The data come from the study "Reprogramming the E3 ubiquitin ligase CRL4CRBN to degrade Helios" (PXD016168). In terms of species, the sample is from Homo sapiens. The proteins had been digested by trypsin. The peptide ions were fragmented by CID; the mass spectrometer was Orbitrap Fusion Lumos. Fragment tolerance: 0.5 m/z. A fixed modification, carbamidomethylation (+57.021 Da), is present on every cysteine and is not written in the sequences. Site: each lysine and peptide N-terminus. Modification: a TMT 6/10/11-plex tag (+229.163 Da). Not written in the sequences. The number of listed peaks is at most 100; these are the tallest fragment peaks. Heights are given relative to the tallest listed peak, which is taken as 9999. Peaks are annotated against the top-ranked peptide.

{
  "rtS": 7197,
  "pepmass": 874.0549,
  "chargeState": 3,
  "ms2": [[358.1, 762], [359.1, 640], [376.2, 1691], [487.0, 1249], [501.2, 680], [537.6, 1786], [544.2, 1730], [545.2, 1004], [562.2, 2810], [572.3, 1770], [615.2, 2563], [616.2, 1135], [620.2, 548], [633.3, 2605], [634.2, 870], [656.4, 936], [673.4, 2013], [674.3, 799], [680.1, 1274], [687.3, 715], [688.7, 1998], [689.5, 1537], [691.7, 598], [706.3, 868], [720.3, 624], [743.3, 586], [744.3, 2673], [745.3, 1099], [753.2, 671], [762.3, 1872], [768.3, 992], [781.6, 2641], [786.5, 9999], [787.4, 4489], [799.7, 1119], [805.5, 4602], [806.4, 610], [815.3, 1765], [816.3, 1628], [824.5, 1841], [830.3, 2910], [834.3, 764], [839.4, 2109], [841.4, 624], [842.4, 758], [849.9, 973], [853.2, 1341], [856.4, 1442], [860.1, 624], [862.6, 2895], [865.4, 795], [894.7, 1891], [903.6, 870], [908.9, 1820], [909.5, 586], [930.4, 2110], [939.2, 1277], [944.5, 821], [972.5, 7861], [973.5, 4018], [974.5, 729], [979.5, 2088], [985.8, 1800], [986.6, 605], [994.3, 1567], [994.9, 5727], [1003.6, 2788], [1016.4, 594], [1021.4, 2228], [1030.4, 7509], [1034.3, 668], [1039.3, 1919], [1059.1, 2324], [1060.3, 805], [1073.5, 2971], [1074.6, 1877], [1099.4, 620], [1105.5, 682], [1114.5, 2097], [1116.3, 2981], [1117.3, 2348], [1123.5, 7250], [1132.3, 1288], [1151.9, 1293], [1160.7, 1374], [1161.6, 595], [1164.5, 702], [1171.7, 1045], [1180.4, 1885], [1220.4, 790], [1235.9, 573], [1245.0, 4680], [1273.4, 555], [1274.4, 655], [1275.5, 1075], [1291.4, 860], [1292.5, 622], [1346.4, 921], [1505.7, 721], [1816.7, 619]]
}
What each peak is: no assignments
Sequence: unidentified